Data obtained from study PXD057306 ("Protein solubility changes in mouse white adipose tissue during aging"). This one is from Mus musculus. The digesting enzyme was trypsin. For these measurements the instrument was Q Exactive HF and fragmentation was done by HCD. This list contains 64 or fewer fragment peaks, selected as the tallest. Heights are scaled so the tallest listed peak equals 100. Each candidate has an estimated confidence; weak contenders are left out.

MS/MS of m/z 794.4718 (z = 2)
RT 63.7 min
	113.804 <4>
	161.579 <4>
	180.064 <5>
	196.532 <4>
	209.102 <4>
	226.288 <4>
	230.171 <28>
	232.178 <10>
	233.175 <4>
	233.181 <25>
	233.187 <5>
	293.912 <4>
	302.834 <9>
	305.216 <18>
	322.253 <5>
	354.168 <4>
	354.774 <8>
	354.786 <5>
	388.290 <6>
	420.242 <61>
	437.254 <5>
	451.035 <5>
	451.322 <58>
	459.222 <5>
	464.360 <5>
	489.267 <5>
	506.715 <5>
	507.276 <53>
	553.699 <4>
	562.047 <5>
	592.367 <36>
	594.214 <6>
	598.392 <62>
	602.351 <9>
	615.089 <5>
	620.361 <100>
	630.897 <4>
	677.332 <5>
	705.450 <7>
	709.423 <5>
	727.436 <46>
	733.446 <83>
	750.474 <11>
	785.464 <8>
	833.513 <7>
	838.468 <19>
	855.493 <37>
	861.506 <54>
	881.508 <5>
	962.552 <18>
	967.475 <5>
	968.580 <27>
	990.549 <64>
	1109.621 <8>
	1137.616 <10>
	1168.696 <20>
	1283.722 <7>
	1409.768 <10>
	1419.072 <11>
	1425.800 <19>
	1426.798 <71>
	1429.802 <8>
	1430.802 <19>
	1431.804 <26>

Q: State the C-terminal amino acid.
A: K = lysine.

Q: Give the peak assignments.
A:
451.322: y1
598.392: y2
727.436: y3
855.493: y4
968.580: y5
1168.696: y7
420.242: b1
507.276: b2
620.361: b3
733.446: b4
861.506: b5
990.549: b6
1137.616: b7
709.423: y3-H2O
838.468: y4-NH3
489.267: b2-H2O
602.351: b3-H2O
592.367: a3
705.450: a4
833.513: a5
962.552: a6
1109.621: a7
785.464: parent-H2O^2+
305.216: cleaved tag

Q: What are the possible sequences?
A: [+304.2071]-DSLLQEFK[+304.2071]
ID confidence: 0.99

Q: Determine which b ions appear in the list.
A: b1, b2, b3, b4, b5, b6 and b7.